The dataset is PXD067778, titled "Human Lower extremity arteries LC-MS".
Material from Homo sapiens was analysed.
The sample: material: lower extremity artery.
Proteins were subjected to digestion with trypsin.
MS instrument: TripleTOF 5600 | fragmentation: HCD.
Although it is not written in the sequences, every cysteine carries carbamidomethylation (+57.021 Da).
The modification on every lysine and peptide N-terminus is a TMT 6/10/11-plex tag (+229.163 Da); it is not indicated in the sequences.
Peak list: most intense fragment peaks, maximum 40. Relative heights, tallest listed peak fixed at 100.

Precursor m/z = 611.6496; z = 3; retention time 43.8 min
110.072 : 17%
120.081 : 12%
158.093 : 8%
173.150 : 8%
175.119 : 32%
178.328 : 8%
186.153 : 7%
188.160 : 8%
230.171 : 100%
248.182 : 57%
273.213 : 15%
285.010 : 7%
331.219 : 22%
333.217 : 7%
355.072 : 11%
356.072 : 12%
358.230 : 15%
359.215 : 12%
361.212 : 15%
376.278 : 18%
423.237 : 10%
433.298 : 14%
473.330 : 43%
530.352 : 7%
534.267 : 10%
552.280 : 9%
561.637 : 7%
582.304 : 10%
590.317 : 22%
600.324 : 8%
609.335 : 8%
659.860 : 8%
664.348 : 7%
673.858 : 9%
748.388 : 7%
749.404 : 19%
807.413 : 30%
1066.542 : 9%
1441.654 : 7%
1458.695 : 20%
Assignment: EM[+15.9949]ASMKEEFTR
Reliability: 85%
Lower-ranked matches: EMASM[+15.9949]KEEFTR 15%
Same sequence; the site is what is uncertain.
Theoretical neutral mass: 1831.9214 Da
Mass error: +3.0 ppm
Backbone bonds with an ion: 5 of 10
Source protein: Myosin-7 (MYH7, P12883)
Residues: 848-858
Order taken from the database: A3-E7, F9-T10
Matched peaks, taking the likeliest candidate: imm. F 120.081, y1-NH3 158.093, y1 175.119, tag ion 230.171, a1 331.219, b1 359.215, y3 423.237, y4-H2O 534.267, y4 552.280, parent-CH4SO+++ 590.317, b4-CH4SO 600.324, y9++ 664.348